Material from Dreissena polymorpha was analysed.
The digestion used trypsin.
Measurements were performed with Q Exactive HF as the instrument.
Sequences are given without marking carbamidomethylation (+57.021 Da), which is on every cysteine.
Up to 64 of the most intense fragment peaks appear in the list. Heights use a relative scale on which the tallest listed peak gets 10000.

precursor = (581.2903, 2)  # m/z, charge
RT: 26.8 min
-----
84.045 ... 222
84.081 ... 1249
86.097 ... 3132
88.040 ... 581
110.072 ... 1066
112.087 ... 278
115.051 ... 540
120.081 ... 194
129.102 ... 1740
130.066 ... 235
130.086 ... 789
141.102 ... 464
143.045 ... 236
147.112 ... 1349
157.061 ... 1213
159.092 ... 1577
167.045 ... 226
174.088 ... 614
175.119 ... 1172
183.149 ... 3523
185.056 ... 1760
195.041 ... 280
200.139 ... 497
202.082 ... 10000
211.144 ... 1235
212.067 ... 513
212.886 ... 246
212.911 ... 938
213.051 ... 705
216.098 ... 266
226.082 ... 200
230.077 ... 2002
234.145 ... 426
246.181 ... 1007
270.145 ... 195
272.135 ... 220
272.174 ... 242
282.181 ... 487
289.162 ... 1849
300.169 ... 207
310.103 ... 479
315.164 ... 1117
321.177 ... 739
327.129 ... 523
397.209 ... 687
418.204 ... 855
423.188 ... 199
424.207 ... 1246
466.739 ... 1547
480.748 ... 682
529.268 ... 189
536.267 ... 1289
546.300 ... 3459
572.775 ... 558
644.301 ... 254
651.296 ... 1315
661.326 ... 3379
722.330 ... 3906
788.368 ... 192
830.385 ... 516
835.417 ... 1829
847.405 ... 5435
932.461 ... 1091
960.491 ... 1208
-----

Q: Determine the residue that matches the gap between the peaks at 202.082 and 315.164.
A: Measured gap 113.082 versus residue mass 113.084: a match to leucine or isoleucine (L/I).

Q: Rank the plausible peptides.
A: SNIWDKENR - 90%

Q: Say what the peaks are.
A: y1 = 175.119, y2 = 289.162, y3 = 418.204, y4 = 546.300, y5 = 661.326, y6 = 847.405, y6 2+ = 424.207, y7 = 960.491, y7 2+ = 480.748, b2 = 202.082, b3 = 315.164, y2-NH3 = 272.135, y4-NH3 = 529.268, y5-NH3 = 644.301, y6-NH3 = 830.385, b2-NH3 = 185.056, a2 = 174.088, parent-NH3 2+ = 572.775, internal IW-CO = 272.174, internal IW = 300.169, imm(E-H2O) = 84.045, imm(K-NH3) = 84.081, imm(L/I) = 86.097, imm(D) = 88.040, imm(R-NH3) = 112.087, imm(W) = 159.092